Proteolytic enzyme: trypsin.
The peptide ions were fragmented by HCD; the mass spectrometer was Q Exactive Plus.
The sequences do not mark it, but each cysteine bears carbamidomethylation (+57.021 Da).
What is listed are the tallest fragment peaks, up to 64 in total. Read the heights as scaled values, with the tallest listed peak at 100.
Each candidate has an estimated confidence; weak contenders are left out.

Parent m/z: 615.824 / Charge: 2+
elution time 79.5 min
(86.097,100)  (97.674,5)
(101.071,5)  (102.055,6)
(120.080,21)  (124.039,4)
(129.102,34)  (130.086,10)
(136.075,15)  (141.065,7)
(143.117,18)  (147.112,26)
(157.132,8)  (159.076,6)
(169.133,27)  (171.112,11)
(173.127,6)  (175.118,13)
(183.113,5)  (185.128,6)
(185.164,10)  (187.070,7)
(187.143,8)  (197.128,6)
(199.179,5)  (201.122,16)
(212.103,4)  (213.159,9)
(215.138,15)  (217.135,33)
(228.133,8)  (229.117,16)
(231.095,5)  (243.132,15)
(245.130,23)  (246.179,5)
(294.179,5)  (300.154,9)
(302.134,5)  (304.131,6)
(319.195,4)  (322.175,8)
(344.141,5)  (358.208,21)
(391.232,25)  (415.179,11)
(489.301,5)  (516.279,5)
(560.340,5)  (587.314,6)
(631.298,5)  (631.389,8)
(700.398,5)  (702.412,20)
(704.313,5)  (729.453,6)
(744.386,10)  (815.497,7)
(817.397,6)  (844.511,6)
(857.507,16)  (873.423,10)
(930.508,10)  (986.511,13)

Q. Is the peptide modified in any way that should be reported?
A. No modification to report.

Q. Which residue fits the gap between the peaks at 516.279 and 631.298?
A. The residue mass of aspartate (D) is 115.027, which matches the gap of 115.019.

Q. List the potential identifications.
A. LMIELDGTPNK 0.99

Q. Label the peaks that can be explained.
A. 86.097 Imm-L/I, 102.055 Imm-E, 129.102 y1-H2O, 130.086 y1-NH3, 147.112 y1, 217.135 a2, 245.130 b2, 358.208 y3, 415.179 int ELDG, 516.279 y5, 631.298 y6, 744.386 y7, 873.423 b8, 986.511 y9